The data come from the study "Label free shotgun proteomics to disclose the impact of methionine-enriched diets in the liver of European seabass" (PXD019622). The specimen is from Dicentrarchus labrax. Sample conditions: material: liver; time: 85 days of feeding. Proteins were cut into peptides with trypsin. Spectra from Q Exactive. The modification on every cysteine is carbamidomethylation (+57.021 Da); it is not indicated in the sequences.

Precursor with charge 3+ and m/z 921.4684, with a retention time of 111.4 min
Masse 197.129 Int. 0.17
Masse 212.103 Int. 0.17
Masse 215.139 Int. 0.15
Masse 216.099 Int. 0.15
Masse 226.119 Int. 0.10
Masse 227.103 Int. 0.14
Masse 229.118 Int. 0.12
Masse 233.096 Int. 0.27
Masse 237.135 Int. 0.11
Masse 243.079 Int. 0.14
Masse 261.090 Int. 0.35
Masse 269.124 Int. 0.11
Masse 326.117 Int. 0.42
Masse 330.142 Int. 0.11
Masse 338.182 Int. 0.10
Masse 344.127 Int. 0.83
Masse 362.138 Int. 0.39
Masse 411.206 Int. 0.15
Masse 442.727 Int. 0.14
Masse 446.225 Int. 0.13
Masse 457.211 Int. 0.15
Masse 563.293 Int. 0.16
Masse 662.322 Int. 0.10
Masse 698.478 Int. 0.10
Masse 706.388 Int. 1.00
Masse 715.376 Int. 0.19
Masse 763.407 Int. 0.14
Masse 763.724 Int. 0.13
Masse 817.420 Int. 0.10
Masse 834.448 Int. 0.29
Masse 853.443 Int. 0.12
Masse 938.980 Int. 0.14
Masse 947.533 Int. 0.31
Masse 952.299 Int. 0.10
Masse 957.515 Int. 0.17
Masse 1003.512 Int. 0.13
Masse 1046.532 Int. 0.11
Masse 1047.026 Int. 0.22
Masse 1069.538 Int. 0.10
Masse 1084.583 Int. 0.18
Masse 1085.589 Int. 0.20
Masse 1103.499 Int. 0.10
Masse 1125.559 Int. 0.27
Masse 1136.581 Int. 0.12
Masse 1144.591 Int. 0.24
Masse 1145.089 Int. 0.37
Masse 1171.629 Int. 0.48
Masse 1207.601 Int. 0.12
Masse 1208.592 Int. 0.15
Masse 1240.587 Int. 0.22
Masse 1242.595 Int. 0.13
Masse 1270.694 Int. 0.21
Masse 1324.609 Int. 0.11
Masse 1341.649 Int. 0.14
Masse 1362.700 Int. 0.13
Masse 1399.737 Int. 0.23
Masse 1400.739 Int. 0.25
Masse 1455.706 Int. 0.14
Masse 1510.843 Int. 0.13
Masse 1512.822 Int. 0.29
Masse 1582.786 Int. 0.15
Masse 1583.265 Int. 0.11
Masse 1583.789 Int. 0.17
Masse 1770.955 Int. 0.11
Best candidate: EMTLPVSQNSYIEVSHLQPGTLYR, 99%
Modified residues: none
Formula: C122H192N32O39S
Calculated mass: 2761.3745 Da
Explained intensity: 60%
Bond coverage: 14 of 23
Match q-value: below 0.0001
From protein: Fibronectin (fn1a, A0A8C4H1X0)
Location: 948-971
Species: Dicentrarchus labrax
Precursor neutral mass: 2761.383 Da
Residues the ladder does not order: E1-M2, P5-V6, S7-Q8, N9-Y11, P19-L22, Y23-R24
Fragment assignments: int. PV (197.129) | int. TL (215.139) | int. SQ (216.099) | int. QP (226.119) | int. EV (229.118) | a2 (233.096) | b2-H2O (243.079) | b2 (261.090) | int. SQN (330.142) | y2 (338.182) | b3-H2O (344.127) | b3 (362.138) | b4-H2O (457.211) | y6 (706.388) | y7-NH3 (817.420) | y7 (834.448) | y16²⁺ (938.980) | y8 (947.533) | y18²⁺ (1046.532) | y18²⁺ M+1 (1047.026) | y9 (1084.583) | y9 M+1 (1085.589) | y20²⁺ (1144.591) | y20²⁺ M+1 (1145.089) | y10 (1171.629) | y11 (1270.694) | y12 (1399.737) | y12 M+1 (1400.739) | y13 (1512.822)